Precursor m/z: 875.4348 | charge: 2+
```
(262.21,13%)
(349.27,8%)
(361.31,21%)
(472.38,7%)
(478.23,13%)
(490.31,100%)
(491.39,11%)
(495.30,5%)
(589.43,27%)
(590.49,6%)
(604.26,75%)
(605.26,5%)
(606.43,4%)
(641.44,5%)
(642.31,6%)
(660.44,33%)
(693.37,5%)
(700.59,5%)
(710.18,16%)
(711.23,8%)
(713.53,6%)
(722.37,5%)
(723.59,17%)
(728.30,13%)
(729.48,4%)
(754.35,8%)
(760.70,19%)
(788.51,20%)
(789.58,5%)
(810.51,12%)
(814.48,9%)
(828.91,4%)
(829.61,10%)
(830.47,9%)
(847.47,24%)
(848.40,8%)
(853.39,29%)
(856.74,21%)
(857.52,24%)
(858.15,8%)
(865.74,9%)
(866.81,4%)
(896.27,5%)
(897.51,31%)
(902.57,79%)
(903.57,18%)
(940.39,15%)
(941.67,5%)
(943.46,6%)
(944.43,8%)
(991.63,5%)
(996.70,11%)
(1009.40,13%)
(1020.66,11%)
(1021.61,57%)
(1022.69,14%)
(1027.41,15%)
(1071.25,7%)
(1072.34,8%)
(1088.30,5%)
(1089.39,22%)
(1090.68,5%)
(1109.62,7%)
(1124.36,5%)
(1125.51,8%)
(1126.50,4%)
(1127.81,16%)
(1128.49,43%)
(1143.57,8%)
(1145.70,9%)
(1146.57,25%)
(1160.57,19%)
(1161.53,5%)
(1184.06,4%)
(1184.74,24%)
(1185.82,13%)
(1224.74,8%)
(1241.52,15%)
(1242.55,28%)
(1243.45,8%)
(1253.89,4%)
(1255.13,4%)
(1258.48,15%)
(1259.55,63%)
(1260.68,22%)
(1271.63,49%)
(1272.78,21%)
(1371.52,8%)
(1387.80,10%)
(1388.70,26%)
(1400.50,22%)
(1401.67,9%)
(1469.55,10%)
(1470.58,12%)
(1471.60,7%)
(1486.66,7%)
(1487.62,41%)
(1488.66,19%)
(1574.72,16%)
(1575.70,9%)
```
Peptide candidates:
* DFQSYIVSSLPGSTDK[+6.0201] 0.55
* other 0.45
Observed mass: 1748.855 Da
Interpreted peaks: 478.23 b4+ | 495.30 y5-H2O+ | 641.44 b5+ | 723.59 y7+ | 754.35 b6+ | 810.51 y8+ | 853.39 b7+ | 897.51 y9+ | 940.39 b8+ | 996.70 y10+ | 1009.40 b9-H2O+ | 1027.41 b9+ | 1109.62 y11+ | 1487.62 y14+ | 1488.66 y14+ M+1

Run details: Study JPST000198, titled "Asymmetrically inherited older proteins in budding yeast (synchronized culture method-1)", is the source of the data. Species of origin: Saccharomyces cerevisiae. Sample details: material: daughter cells; treatment: alpha-factor synchronization; time: one cell cycle after G1 release; fraction: fraction 2. The sample was digested using trypsin. Instrument = LTQ Orbitrap. Fragment tolerance: 0.5 m/z.